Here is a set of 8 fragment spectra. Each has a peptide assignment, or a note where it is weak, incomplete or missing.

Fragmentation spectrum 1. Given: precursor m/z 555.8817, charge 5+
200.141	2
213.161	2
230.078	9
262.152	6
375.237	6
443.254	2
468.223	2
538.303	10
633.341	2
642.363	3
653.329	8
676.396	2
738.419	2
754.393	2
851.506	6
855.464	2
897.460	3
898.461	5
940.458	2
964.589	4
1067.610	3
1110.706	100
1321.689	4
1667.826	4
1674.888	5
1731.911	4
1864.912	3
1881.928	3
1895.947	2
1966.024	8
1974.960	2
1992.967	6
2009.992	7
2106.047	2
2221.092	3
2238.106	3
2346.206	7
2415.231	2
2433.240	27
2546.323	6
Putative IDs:
* N[+0.9840]NISSGHVPHGPLTRPSEQLDYLSR, 0.55
* NN[+0.9840]ISSGHVPHGPLTRPSEQLDYLSR, 0.45
Source protein: Double-stranded RNA-binding protein Staufen homolog 1 (STAU1, O95793)
Peaks accounted for (best match): [(230.078, "b(2)"), (262.152, "y(2)"), (375.237, "y(3)"), (538.303, "y(4)"), (653.329, "y(5)"), (1321.689, "y(24)-H2O^2"), (1674.888, "y(14)"), (1731.911, "y(15)"), (1864.912, "b(18)-NH3"), (1881.928, "b(18)"), (1966.024, "y(17)"), (1992.967, "b(19)-NH3"), (2009.992, "b(19)"), (2106.047, "b(20)-NH3"), (2221.092, "b(21)-NH3"), (2238.106, "b(21)"), (2346.206, "y(21)"), (2415.231, "y(22)-H2O"), (2433.240, "y(22)"), (2546.323, "y(23)")]

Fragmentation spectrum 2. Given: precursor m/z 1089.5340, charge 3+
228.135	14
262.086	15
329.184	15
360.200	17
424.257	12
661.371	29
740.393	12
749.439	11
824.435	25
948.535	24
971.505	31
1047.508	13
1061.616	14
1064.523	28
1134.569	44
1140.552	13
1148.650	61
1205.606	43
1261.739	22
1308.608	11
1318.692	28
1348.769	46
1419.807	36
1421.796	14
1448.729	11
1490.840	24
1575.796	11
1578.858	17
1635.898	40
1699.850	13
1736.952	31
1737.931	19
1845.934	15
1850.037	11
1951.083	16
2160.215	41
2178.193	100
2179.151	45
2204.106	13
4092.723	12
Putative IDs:
* EGIHAQQK[+43.0058]EPM[+15.9949]IGVNQELAYFYPELFR, 0.25
* EGIHAQQK[+43.0058]EP[+15.9949]MIGVNQELAYFYPELFR, 0.15
* none of these, 0.60
Peaks accounted for (best match): [(661.371, "y(5)"), (824.435, "y(6)"), (971.505, "y(7)"), (1064.523, "b(9)"), (1134.569, "y(8)"), (1205.606, "y(9)"), (1308.608, "b(11)"), (1318.692, "y(10)"), (1575.796, "y(12)"), (1845.934, "y(15)")]

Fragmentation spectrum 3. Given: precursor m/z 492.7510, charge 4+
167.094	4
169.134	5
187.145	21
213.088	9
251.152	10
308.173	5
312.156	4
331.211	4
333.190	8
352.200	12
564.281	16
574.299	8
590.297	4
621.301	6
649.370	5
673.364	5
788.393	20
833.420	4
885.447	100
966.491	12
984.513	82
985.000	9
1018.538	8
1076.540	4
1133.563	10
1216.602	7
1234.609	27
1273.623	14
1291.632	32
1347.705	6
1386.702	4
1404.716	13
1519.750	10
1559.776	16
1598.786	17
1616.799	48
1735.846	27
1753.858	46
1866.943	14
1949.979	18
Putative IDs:
* TLHPDLGTDK[+57.0215]DKEQWK, 0.70
* none of these, 0.30
Peaks accounted for: [(187.145, "a(2)"), (213.088, "internal PD"), (251.152, "internal LH"), (333.190, "y(2)"), (352.200, "b(3)"), (564.281, "b(5)"), (590.297, "y(4)"), (833.420, "y(6)"), (1018.538, "y(7)"), (1133.563, "y(8)"), (1216.602, "y(9)-H2O"), (1234.609, "y(9)"), (1273.623, "y(10)-H2O"), (1291.632, "y(10)"), (1386.702, "y(11)-H2O"), (1404.716, "y(11)"), (1519.750, "y(12)"), (1598.786, "y(13)-H2O"), (1616.799, "y(13)"), (1735.846, "y(14)-H2O"), (1753.858, "y(14)"), (1866.943, "y(15)")]

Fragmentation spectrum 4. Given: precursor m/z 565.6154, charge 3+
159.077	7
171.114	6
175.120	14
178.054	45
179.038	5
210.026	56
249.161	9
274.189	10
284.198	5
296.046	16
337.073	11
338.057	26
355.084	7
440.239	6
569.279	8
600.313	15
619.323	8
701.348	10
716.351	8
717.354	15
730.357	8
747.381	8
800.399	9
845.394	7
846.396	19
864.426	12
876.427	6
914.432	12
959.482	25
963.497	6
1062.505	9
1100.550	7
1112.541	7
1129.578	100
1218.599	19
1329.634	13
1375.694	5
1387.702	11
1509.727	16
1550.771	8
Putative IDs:
* LYK[+43.0058]EELEQTYHAK, 0.25
* [+43.0058]-LYKEELEQTYHAK, 0.15
* none of these, 0.60
Peaks accounted for (best match): [(249.161, "a(2)"), (619.323, "y(5)"), (701.348, "y(11)-NH3^2"), (730.357, "y(6)-NH3"), (747.381, "y(6)"), (876.427, "y(7)"), (1100.550, "y(9)-H2O")]

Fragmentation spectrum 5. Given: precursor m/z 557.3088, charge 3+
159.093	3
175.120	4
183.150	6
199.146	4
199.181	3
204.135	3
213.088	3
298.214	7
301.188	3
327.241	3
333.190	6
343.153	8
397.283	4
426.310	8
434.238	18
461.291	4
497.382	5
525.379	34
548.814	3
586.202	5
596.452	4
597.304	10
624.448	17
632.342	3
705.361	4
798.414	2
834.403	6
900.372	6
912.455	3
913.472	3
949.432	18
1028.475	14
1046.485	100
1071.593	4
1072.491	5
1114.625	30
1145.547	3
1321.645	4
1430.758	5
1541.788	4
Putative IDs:
* KVVVVVPN[+0.9840]EEDWKK, 0.99
Calculated monoisotopic mass: 1668.9087 Da; Explained intensity: 65%; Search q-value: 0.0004; Source protein: Heterogeneous nuclear ribonucleoprotein U-like protein 2 (HNRNPUL2, Q1KMD3)
Peaks accounted for: [(159.093, "immonium W"), (199.146, "internal VV"), (213.088, "internal PN[+0.9840]"), (298.214, "internal VVV"), (327.241, "b(3)"), (397.283, "internal VVVV"), (426.310, "b(4)"), (461.291, "y(3)"), (497.382, "a(5)"), (525.379, "b(5)"), (586.202, "internal PN[+0.9840]EED"), (596.452, "a(6)"), (624.448, "b(6)"), (705.361, "y(5)"), (834.403, "y(6)"), (949.432, "y(7)"), (1028.475, "y(8)-H2O"), (1046.485, "y(8)"), (1145.547, "y(9)")]

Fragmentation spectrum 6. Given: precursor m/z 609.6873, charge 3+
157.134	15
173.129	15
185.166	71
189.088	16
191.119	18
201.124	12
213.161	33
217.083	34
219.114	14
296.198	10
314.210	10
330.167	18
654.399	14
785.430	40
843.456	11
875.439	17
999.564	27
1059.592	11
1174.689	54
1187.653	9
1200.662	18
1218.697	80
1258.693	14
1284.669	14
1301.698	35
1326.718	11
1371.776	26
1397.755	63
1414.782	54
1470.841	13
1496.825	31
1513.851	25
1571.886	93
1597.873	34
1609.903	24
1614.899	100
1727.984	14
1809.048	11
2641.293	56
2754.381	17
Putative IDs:
* VLTVINQTQK[+43.0058]ENLRK, 0.85
* none of these, 0.15
Calculated monoisotopic mass: 1826.0374 Da; Explained intensity: 46%; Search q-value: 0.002; Source protein: Large ribosomal subunit protein uL29 (RPL35, P42766)
Peaks accounted for: [(173.129, "internal TV-CO"), (185.166, "a(2)"), (201.124, "internal TV"), (213.161, "b(2)"), (296.198, "b(3)-H2O"), (314.210, "b(3)"), (1059.592, "y(8)"), (1187.653, "y(9)"), (1284.669, "y(10)-NH3"), (1301.698, "y(10)"), (1397.755, "y(11)-NH3"), (1414.782, "y(11)"), (1496.825, "y(12)-NH3"), (1513.851, "y(12)"), (1597.873, "y(13)-NH3"), (1614.899, "y(13)"), (1727.984, "y(14)")]

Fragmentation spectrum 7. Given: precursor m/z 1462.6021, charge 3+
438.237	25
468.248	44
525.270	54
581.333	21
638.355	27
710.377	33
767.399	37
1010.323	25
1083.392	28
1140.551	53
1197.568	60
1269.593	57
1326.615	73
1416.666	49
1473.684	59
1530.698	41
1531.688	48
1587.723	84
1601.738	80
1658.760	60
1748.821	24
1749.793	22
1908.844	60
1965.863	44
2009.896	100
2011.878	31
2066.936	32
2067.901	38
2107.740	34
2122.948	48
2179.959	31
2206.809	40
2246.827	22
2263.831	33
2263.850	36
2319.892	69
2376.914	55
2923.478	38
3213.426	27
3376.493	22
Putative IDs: unidentified

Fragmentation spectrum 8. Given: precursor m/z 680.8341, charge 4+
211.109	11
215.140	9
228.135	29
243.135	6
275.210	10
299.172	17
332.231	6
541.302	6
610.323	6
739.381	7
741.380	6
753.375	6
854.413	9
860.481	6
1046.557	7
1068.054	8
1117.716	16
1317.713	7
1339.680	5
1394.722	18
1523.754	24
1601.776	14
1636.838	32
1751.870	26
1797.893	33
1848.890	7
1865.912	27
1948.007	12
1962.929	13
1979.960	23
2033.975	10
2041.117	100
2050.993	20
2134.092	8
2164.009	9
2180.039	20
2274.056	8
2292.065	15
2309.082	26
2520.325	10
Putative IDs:
* VQALEEANNDLENK[+57.0215]IQDWYDKK, 0.65
* none of these, 0.35
Peaks accounted for: [(211.109, "b(2)-NH3"), (215.140, "internal LE-CO"), (228.135, "b(2)"), (243.135, "internal LE"), (275.210, "y(2)"), (299.172, "b(3)"), (541.302, "b(5)"), (739.381, "y(5)"), (741.380, "b(7)"), (753.375, "y(11)-H2O^2"), (854.413, "y(6)"), (1394.722, "y(10)"), (1523.754, "y(11)"), (1636.838, "y(12)"), (1751.870, "y(13)"), (1865.912, "y(14)"), (1962.929, "y(15)-NH3"), (1979.960, "y(15)"), (2033.975, "y(16)-NH3"), (2050.993, "y(16)"), (2180.039, "y(17)"), (2292.065, "y(18)-NH3"), (2309.082, "y(18)")]

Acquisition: Species sampled: Homo sapiens. Proteins were cut into peptides with trypsin. Acquired on Orbitrap Exploris 480. Where isotope peaks gave a fragment's charge, it was converted to its singly charged m/z.